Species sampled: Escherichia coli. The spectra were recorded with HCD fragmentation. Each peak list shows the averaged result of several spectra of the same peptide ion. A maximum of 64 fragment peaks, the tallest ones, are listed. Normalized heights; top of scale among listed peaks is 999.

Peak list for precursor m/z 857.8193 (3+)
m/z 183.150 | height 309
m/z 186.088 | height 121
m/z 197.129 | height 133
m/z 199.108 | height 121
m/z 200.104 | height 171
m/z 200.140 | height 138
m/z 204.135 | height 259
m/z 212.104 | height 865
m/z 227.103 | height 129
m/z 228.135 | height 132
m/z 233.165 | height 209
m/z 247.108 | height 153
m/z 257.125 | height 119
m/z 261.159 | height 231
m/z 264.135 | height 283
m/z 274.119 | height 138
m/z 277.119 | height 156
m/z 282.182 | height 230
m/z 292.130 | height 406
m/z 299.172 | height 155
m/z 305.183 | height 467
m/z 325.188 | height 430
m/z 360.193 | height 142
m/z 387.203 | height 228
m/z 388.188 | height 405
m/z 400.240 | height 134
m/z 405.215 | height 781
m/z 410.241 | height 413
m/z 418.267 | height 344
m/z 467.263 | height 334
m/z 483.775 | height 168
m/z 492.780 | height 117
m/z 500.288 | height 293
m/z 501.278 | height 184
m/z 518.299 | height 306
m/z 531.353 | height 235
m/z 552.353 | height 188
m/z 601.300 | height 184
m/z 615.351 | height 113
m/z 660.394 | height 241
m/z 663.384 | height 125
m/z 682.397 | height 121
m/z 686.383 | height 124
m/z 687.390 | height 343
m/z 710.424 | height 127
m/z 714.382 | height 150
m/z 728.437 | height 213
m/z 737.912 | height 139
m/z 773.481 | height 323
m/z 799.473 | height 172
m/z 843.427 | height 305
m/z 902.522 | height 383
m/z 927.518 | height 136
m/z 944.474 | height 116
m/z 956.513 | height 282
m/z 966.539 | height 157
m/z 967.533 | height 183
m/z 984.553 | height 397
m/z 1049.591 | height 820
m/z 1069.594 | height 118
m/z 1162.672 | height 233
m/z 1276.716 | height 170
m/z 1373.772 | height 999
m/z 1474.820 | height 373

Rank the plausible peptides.
QYLLPLAQGITPNIFELEILTGK
Posterior probability: 99%

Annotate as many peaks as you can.
186.088 (internal QG), 199.108 (internal TP), 200.104 (internal AQ), 200.140 (internal NI-CO), 204.135 (y2), 212.104 (internal PN), 228.135 (internal NI), 233.165 (internal IF-CO), 257.125 (internal AQG), 261.159 (internal IF), 264.135 (a2), 274.119 (b2-H2O), 277.119 (internal FE), 282.182 (internal PLA), 292.130 (b2), 299.172 (internal QGI), 305.183 (y3), 325.188 (internal PNI), 387.203 (b3-H2O), 388.188 (b3-NH3), 405.215 (b3), 410.241 (internal PLAQ), 418.267 (y4), 467.263 (internal PLAQG), 500.288 (b4-H2O), 518.299 (b4), 531.353 (y5), 601.300 (internal PNIFE), 615.351 (b5), 660.394 (y6), 687.390 (y12^2), 710.424 (b6-H2O), 714.382 (internal PNIFEL), 728.437 (b6), 737.912 (y13^2), 773.481 (y7), 799.473 (b7), 902.522 (y8), 966.539 (b9-H2O), 967.533 (b9-NH3), 984.553 (b9), 1049.591 (y9), 1162.672 (y10), 1276.716 (y11), 1373.772 (y12), 1474.820 (y13)

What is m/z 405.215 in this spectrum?
Ion: b3. m/z: 405.215. Corresponds to the first 3 residues (QYL), charge 1+.